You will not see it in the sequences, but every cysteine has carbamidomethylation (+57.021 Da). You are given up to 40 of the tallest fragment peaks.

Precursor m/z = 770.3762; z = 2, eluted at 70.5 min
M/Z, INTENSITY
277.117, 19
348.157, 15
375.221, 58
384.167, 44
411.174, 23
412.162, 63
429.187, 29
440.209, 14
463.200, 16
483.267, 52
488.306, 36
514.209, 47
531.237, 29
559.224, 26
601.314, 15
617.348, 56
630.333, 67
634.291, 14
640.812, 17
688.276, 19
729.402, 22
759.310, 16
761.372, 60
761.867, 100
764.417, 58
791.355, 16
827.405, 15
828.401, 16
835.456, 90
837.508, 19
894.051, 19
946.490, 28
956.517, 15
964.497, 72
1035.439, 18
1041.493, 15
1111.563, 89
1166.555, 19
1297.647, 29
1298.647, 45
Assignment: QNWFEAFEILDK
Confidence: very high
Modified residues: none; Calculated monoisotopic mass: 1538.7405 Da; Explained intensity: 67%; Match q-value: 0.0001; Source protein: Probable serine carboxypeptidase CPVL (CPVL, Q9H3G5); Location: 281-292; Taxon: Homo sapiens; Measured neutral mass: 1538.738 Da; Order not fixed by the main ion series: Q1-N2, L10-K12
Assigned peaks: 375.221 is y3 +LDK, 488.306 is y4 +I, 617.348 is y5 +E, 764.417 is y6 +F, 835.456 is y7 +A, 964.497 is y8 +E, 1111.563 is y9 +F, 1297.647 is y10 +W, 429.187 is b3 +QNW, 946.490 is y8-H2O, 640.812 is y10-NH3++, 411.174 is b3-H2O, 412.162 is b3-NH3, 559.224 is b4-NH3, 688.276 is b5-NH3, 759.310 is b6-NH3, 761.372 is parent-H2O++, 761.867 is parent-NH3++, 277.117 is int. FE, 348.157 is int. FEA, 1298.647 is y10 isotope

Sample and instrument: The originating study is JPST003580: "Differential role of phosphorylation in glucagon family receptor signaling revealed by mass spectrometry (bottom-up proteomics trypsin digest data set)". Sample source (organism): Homo sapiens. Conditions of this sample: strain: FreeStyle 293-F; material: cells; treatment: vehicle (DMSO); time: 10 min. Proteins were cut into peptides with trypsin.